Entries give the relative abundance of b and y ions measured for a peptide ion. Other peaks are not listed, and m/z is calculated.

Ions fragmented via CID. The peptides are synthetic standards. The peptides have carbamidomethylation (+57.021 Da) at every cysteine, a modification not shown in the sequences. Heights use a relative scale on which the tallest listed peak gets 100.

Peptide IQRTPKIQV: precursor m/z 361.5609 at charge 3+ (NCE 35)
• (118.086, 4) "y1"
• (242.150, 3) "b2"
• (250.153, 5) "b4²⁺"
• (419.269, 12) "b7²⁺"
• (421.266, 5) "y7²⁺"
• (483.298, 100) "b8²⁺"
• (485.296, 9) "y8²⁺"
• (499.299, 2) "b4"
• (584.377, 1) "y5"
• (724.446, 1) "b6"

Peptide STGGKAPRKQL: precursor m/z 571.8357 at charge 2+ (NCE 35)
• (189.087, 4) "b2"
• (260.160, 3) "y2"
• (300.161, 1) "b7²⁺"
• (303.130, 7) "b4"
• (378.212, 1) "b8²⁺"
• (388.255, 3) "y3"
• (420.774, 5) "y7²⁺"
• (431.225, 15) "b5"
• (442.259, 6) "b9²⁺"
• (449.285, 18) "y8²⁺"
• (477.796, 89) "y9²⁺"
• (502.262, 27) "b6"
• (506.288, 37) "b10²⁺"
• (528.320, 25) "y10²⁺"
• (544.357, 11) "y4"
• (599.315, 3) "b7"
• (641.409, 92) "y5"
• (712.446, 100) "y6"
• (755.416, 7) "b8"
• (840.541, 7) "y7"
• (883.511, 10) "b9"
• (897.563, 4) "y8"
• (954.584, 12) "y9"

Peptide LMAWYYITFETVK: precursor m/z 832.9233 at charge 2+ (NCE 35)
• (245.132, 7) "b2"
• (246.181, 2) "y2"
• (316.169, 10) "b3"
• (347.229, 11) "y3"
• (476.271, 17) "y4"
• (502.248, 17) "b4"
• (623.340, 37) "y5"
• (665.312, 25) "b5"
• (675.342, 5) "y10²⁺"
• (724.388, 53) "y6"
• (776.381, 5) "y12²⁺"
• (837.472, 4) "y7"
• (941.459, 20) "b7"
• (1000.535, 100) "y8"
• (1042.507, 11) "b8"
• (1163.598, 97) "y9"
• (1189.575, 7) "b9"
• (1318.618, 9) "b10"
• (1349.678, 28) "y10"
• (1419.665, 3) "b11"
• (1420.715, 42) "y11"
• (1518.734, 2) "b12"

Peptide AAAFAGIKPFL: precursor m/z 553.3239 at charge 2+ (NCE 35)
• (214.119, 8) "b3"
• (279.170, 3) "y2"
• (361.187, 18) "b4"
• (373.234, 4) "y7²⁺"
• (376.223, 52) "y3"
• (414.242, 2) "b9²⁺"
• (432.224, 41) "b5"
• (446.768, 4) "y8²⁺"
• (482.287, 12) "y9²⁺"
• (487.777, 4) "b10²⁺"
• (489.246, 12) "b6"
• (504.318, 61) "y4"
• (517.805, 2) "y10²⁺"
• (602.330, 60) "b7"
• (617.402, 14) "y5"
• (674.424, 100) "y6"
• (730.425, 37) "b8"
• (745.461, 57) "y7"
• (827.477, 2) "b9"
• (892.529, 15) "y8"
• (963.566, 7) "y9"
• (974.546, 13) "b10"

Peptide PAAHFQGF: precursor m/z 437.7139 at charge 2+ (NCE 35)
• (166.086, 58) "y1"
• (169.097, 11) "b2"
• (223.108, 51) "y2"
• (240.134, 6) "b3"
• (262.634, 9) "b5²⁺"
• (318.150, 7) "y5²⁺"
• (326.664, 100) "b6²⁺"
• (351.166, 18) "y3"
• (355.174, 69) "b7²⁺"
• (377.193, 50) "b4"
• (389.188, 2) "y7²⁺"
• (498.235, 27) "y4"
• (524.262, 41) "b5"
• (635.294, 14) "y5"
• (652.320, 76) "b6"
• (706.331, 21) "y6"
• (709.342, 37) "b7"
• (777.368, 54) "y7"

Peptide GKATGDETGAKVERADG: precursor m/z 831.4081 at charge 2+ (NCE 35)
• (415.230, 2) "b5"
• (418.204, 2) "y4"
• (508.754, 2) "b11²⁺"
• (530.257, 5) "b6"
• (547.247, 13) "y5"
• (566.783, 3) "y11²⁺"
• (622.810, 2) "b13²⁺"
• (646.315, 10) "y6"
• (652.807, 6) "y13²⁺"
• (659.299, 7) "b7"
• (700.860, 10) "b14²⁺"
• (703.331, 33) "y14²⁺"
• (736.379, 8) "b15²⁺"
• (738.850, 73) "y15²⁺"
• (760.347, 6) "b8"
• (774.410, 21) "y7"
• (793.892, 100) "b16²⁺"
• (845.448, 10) "y8"
• (888.406, 6) "b10"
• (902.469, 16) "y9"
• (1003.517, 28) "y10"
• (1016.501, 5) "b11"
• (1115.569, 8) "b12"
• (1132.559, 33) "y11"
• (1244.612, 3) "b13"
• (1247.586, 4) "y12"
• (1304.608, 20) "y13"
• (1405.655, 6) "y14"
• (1476.693, 2) "y15"

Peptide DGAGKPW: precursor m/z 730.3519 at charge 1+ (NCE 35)
• (244.093, 5) "b3"
• (301.114, 28) "b4"
• (302.150, 14) "y2"
• (429.209, 65) "b5"
• (430.245, 7) "y3"
• (487.266, 8) "y4"
• (526.262, 11) "b6"
• (558.303, 6) "y5"
• (615.325, 100) "y6"

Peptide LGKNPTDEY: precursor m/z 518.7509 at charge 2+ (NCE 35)
• (171.113, 8) "b2"
• (182.081, 35) "y1"
• (299.208, 14) "b3"
• (311.124, 17) "y2"
• (363.693, 17) "b7²⁺"
• (413.251, 71) "b4"
• (426.151, 15) "y3"
• (428.214, 90) "b8²⁺"
• (433.698, 17) "y7²⁺"
• (462.209, 24) "y8²⁺"
• (510.303, 97) "b5"
• (527.198, 4) "y4"
• (611.351, 38) "b6"
• (624.251, 67) "y5"
• (726.378, 88) "b7"
• (738.294, 31) "y6"
• (855.421, 100) "b8"
• (866.389, 38) "y7"
• (923.411, 65) "y8"

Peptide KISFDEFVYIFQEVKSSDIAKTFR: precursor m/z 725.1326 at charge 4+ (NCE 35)
• (242.186, 1) "b2"
• (276.169, 3) "y4²⁺"
• (311.687, 3) "y5²⁺"
• (322.187, 2) "y2"
• (368.229, 13) "y6²⁺"
• (417.907, 2) "y11³⁺"
• (423.235, 11) "y3"
• (425.743, 2) "y7²⁺"
• (460.921, 3) "y12³⁺"
• (469.259, 2) "y8²⁺"
• (476.287, 2) "b4"
• (483.750, 2) "b8²⁺"
• (503.607, 1) "y13³⁺"
• (512.775, 5) "y9²⁺"
• (551.330, 12) "y4"
• (552.630, 17) "y14³⁺"
• (565.282, 3) "b9²⁺"
• (576.822, 7) "y10²⁺"
• (590.325, 10) "y15³⁺"
• (591.314, 18) "b5"
• (622.367, 16) "y5"
• (625.329, 2) "b15³⁺"
• (626.356, 14) "y11²⁺"
• (644.679, 21) "y16³⁺"
• (654.340, 2) "b16³⁺"
• (677.702, 4) "y17³⁺"
• (683.351, 5) "b17³⁺"
• (690.878, 13) "y12²⁺"
• (695.358, 5) "b11²⁺"
• (735.451, 7) "y6"
• (754.907, 18) "y13²⁺"
• (759.387, 2) "b12²⁺"
• (769.739, 9) "y19³⁺"
• (783.067, 2) "b20³⁺"
• (808.081, 9) "y20³⁺"
• (823.909, 3) "b13²⁺"
• (825.765, 3) "b21³⁺"
• (828.441, 85) "y14²⁺"
• (850.478, 7) "y7"
• (857.104, 19) "y21³⁺"
• (859.448, 2) "b22³⁺"
• (867.425, 14) "b7"
• (873.443, 3) "b14²⁺"
• (884.983, 38) "y15²⁺"
• (886.115, 34) "y22³⁺"
• (908.470, 4) "b23³⁺"
• (923.809, 47) "y23³⁺"
• (937.510, 4) "y8"
• (966.493, 100) "b8"
• (981.006, 2) "b16²⁺"
• (1016.049, 26) "y17²⁺"
• (1024.542, 10) "y9"
• (1082.036, 26) "b18²⁺"
• (1089.583, 17) "y18²⁺"
• (1129.556, 14) "b9"
• (1138.578, 3) "b19²⁺"
• (1152.637, 4) "y10"
• (1154.105, 4) "y19²⁺"
• (1174.096, 2) "b20²⁺"
• (1211.618, 16) "y20²⁺"
• (1242.641, 8) "b10"
• (1251.706, 1) "y11"
• (1285.152, 5) "y21²⁺"
• (1328.668, 3) "y22²⁺"
• (1389.709, 2) "b11"

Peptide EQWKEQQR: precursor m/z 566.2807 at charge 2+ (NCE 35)
• (258.108, 11) "b2"
• (303.178, 5) "y2"
• (431.236, 26) "y3"
• (437.730, 21) "y6²⁺"
• (444.188, 11) "b3"
• (479.225, 5) "b7²⁺"
• (501.759, 21) "y7²⁺"
• (560.279, 100) "y4"
• (688.374, 37) "y5"
• (701.325, 5) "b5"
• (874.453, 32) "y6"